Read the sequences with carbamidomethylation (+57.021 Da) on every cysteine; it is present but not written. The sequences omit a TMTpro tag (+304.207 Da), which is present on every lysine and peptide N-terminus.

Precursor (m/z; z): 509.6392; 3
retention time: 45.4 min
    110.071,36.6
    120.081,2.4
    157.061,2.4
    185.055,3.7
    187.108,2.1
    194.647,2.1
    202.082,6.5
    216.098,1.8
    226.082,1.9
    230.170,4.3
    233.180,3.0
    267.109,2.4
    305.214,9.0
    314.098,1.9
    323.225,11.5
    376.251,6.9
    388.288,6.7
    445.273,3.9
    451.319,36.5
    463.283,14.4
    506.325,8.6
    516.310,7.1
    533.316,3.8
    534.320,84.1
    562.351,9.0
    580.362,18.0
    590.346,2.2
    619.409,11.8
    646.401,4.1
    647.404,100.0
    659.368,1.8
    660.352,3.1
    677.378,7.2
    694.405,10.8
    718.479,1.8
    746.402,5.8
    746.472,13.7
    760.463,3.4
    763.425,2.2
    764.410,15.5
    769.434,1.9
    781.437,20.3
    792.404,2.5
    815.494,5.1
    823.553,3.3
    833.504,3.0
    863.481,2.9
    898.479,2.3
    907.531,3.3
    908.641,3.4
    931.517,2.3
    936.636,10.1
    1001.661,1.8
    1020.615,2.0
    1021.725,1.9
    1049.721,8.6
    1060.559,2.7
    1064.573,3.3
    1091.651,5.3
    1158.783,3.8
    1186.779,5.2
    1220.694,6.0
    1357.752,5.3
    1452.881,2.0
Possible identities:
* ASALVSNEK: 0.99
Modified residues: only the fixed ones | Explained intensity: 69% | Cleavages seen: 8 of 8 | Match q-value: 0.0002 | Precursor neutral mass: 1525.896 Da
Annotation: 647.404 = b4; 534.320 = b3; 451.319 = y1; 781.437 = y4; 580.362 = y2; 764.410 = y4-17; 463.283 = b2; 746.472 = b5; 619.409 = a4; 694.405 = y3; 305.214 = whole tag; 562.351 = y2-18; 506.325 = a3; 677.378 = y3-17; 516.310 = b3-18; 376.251 = b1; 202.082 = int SN; 815.494 = b6-18; 445.273 = b2-18; 833.504 = b6; 863.481 = y5-17; 763.425 = y4-18; 187.108 = int VS; 718.479 = a5

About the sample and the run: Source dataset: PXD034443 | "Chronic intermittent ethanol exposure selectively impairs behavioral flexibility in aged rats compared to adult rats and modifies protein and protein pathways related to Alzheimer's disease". Material from Rattus norvegicus was analysed. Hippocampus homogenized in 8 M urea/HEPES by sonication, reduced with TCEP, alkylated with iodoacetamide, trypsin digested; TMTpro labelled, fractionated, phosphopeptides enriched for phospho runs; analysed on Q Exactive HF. Conditions of this sample: material: hippocampus; time: aged (70 weeks old at start); tmt mix: ethanol gavage and water gavage rats; fraction: 6. The digestion used trypsin. Instrument for these spectra: Q Exactive HF.